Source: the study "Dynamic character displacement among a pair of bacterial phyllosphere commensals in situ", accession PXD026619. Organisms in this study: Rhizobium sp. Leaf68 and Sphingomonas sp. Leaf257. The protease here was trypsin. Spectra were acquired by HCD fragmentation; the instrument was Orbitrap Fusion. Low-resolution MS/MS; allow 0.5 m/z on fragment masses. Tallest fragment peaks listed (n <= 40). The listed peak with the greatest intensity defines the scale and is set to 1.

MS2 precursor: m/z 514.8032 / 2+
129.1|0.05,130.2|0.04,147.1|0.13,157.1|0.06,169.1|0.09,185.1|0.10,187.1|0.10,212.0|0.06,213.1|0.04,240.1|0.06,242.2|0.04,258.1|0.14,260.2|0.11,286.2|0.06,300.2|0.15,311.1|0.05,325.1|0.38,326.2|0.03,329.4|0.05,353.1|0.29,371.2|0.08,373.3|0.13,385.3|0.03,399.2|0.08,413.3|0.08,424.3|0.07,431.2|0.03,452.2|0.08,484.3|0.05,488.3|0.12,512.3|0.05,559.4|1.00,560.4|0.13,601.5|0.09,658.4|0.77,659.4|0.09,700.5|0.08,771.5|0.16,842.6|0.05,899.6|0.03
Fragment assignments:
y1 +K 147.1
y2 +L 260.2
y3 +L 373.3
y4 +D 488.3
y5 +A 559.4
y6 +V 658.4
y7 +L 771.5
y8 +A 842.6
y9 +G 899.6
b2 +EG 187.1
b3 +A 258.1
b4 +L 371.2
y1-18 129.1
y2-18 242.2
b2-18 169.1
b3-18 240.1
b4-18 353.1
b5-18 452.2
y5 M+1 560.4
y6 M+1 659.4
Hits:
  EGALVADLLK [very high, 99%]
Elemental formula: C46H81N11O15
Source protein: Ribonuclease D (rnd, A0ABU5LL19)
Order not shown by the fragments: none